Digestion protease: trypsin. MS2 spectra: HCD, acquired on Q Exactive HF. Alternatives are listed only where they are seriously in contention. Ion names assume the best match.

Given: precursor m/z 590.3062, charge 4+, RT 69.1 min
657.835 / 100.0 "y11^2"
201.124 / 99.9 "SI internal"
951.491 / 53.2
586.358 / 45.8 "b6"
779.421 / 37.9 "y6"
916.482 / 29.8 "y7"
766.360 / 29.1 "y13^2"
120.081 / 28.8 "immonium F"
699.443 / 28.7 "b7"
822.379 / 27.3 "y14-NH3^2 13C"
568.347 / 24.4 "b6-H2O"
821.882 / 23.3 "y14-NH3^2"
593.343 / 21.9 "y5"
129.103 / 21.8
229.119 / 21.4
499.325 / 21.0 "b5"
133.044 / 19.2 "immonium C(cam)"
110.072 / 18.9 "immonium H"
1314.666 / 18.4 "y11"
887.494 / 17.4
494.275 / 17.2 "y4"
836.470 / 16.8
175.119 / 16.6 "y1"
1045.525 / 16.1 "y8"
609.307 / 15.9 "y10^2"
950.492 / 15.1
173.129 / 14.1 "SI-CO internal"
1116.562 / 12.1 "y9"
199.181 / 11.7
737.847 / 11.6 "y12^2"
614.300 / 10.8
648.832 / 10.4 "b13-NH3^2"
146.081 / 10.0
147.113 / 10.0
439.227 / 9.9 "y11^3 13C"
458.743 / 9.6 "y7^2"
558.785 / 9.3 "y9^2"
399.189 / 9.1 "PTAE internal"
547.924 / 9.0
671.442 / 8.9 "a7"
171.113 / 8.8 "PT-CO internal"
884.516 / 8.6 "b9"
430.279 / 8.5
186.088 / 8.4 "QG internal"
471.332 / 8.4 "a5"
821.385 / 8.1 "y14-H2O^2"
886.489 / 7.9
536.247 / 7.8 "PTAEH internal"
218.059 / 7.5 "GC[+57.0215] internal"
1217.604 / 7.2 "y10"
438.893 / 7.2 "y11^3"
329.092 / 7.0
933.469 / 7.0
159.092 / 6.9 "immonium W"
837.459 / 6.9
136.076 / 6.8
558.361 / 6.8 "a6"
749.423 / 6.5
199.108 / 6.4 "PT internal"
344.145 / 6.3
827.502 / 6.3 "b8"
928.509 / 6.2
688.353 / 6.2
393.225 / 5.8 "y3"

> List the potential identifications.
KITGVSIQGC[+57.0215]PTAEHWVTAFR 99%

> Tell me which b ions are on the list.
b5, b6, b7, b8 and b9.

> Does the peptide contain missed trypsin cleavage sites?
Number missed: 1, directly after K1.

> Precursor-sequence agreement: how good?
Calc. m/z 590.3060, error +0.3 ppm.